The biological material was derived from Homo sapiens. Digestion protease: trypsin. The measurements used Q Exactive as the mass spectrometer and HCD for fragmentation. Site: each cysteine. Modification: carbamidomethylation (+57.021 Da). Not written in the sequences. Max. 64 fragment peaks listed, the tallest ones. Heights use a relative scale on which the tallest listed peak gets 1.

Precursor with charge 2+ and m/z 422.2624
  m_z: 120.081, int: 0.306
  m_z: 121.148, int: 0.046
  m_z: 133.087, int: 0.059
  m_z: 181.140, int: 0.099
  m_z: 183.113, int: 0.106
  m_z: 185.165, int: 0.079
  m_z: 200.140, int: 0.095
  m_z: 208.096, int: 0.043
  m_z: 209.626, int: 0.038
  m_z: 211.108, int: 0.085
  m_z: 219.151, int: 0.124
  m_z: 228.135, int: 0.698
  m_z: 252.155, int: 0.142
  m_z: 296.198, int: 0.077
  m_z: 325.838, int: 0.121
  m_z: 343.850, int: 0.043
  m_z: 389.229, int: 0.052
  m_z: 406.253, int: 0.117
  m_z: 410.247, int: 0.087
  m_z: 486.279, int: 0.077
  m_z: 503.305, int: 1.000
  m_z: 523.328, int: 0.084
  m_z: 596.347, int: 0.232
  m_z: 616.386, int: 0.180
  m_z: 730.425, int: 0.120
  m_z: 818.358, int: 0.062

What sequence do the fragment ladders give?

Converting the precursor at m/z 422.2624 (2+) to neutral mass gives 842.510 Da.

The y series goes from the C-terminus, and its starting value is water plus a proton (19.018):
y1 181.140: +162.122 = R(+6.02)
y3 406.253: +225.113 = a gap, perhaps P + Q
y4 503.305: +97.052 = P
y5 616.386: +113.081 = L/I
y6 730.425: +114.039 = N
Last y -> MH+ (whole peptide): 113.09 = L/I

Result: LNLP[225.113 Da]R[+6.0201], incomplete where a mass is shown. L stands for leucine or isoleucine, which have the same mass.

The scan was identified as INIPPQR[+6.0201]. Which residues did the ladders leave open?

- PQ: calculated 225.111, observed 225.113
Its calculated mass is 842.507 Da, and the precursor gives 842.510.

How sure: 0.99
Annotated peaks: y(1) = 181.14, y(3) = 406.25, y(4) = 503.31, y(4)++ = 252.16, y(5) = 616.39, y(6) = 730.43, b(2) = 228.14, y(3)-NH3 = 389.23, y(4)-NH3 = 486.28, b(2)-NH3 = 211.11, a(2) = 200.14